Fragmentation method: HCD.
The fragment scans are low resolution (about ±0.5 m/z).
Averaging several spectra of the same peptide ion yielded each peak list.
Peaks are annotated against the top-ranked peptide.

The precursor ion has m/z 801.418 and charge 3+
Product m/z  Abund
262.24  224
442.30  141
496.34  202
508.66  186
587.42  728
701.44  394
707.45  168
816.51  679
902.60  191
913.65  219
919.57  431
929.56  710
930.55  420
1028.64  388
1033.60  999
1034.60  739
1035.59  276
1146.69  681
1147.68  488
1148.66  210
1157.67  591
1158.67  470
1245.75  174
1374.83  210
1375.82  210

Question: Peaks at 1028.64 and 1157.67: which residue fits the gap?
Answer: They sit 129.03 apart, and that matches glutamate (E) (residue mass 129.04).

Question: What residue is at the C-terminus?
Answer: Lysine (K)

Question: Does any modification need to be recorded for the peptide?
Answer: Negative.

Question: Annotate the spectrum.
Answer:
y2	262.24
y6	701.44
y7	816.51
y8	929.56
y9	1028.64
y10	1157.67
b4	496.34
b6	707.45
b8	919.57
b9	1033.60
b10	1146.69
b11	1245.75
b12	1374.83
b8-17	902.60
y8 iso1	930.55
b9 iso1	1034.60
b10 iso1	1147.68
y10 iso1	1158.67
b12 iso1	1375.82

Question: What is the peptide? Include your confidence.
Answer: MLNHPNIVNLVEVIDDPNIDK (confident, 99%)